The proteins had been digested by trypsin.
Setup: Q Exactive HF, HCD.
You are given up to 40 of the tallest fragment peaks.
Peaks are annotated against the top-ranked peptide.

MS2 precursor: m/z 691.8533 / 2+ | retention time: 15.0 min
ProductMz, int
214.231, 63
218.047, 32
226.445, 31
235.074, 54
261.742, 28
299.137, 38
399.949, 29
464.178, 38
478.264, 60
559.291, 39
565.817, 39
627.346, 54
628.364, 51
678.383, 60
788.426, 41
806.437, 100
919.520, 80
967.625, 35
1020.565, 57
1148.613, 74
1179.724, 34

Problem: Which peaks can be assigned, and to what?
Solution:
| m/z | ion |
|---|---|
| 478.26 | y4 |
| 678.38 | y5 +K[+72.0211] |
| 806.44 | y6 +Q |
| 919.52 | y7 +I |
| 1020.57 | y8 +T |
| 1148.61 | y9 +Q |
| 235.07 | b2 +SM[+15.9949] |
| 464.18 | b4 +QT |
| 788.43 | y6-H2O |
| 565.82 | y9-H2O^2 |
| 299.14 | b3-CH4SO |

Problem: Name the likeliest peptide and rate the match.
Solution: SM[+15.9949]QTIQK[+72.0211]TTTR (0.90)

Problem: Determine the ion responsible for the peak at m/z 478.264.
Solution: The peak at m/z 478.264 comes from y4, that is, the last 4 residues (TTTR), charge 1+.